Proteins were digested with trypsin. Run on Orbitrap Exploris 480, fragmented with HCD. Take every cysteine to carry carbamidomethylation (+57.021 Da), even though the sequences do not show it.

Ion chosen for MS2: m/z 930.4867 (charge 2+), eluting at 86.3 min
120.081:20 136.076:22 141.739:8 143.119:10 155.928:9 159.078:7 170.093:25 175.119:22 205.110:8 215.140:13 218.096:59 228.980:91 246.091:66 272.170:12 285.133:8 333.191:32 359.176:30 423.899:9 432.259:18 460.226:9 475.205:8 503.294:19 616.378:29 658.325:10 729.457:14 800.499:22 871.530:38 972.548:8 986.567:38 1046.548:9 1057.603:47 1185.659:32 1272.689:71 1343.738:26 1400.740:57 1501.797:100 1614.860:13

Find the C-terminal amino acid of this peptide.
Residue: arginine (R).

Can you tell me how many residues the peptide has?
Residue count: 19.

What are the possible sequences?
NMITGASQADAAILAVSAR
Certainty: very high, 99%

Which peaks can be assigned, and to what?
m/z 159.08: internal TG
m/z 175.12: y1
m/z 215.14: internal IT
m/z 218.10: a2
m/z 246.09: b2
m/z 333.19: y3
m/z 359.18: b3
m/z 432.26: y4
m/z 460.23: b4
m/z 503.29: y5
m/z 616.38: y6
m/z 729.46: y7
m/z 800.50: y8
m/z 871.53: y9
m/z 986.57: y10
m/z 1057.60: y11
m/z 1185.66: y12
m/z 1272.69: y13
m/z 1343.74: y14
m/z 1400.74: y15
m/z 1501.80: y16
m/z 1614.86: y17

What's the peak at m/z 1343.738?
m/z 1343.738 is due to y14, that is, the last 14 residues (ASQADAAILAVSAR), charge 1+.

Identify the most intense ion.
m/z 1501.797 is assigned as y16, that is, the last 16 residues (TGASQADAAILAVSAR), charge 1+.

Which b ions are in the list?
b2, b3 and b4.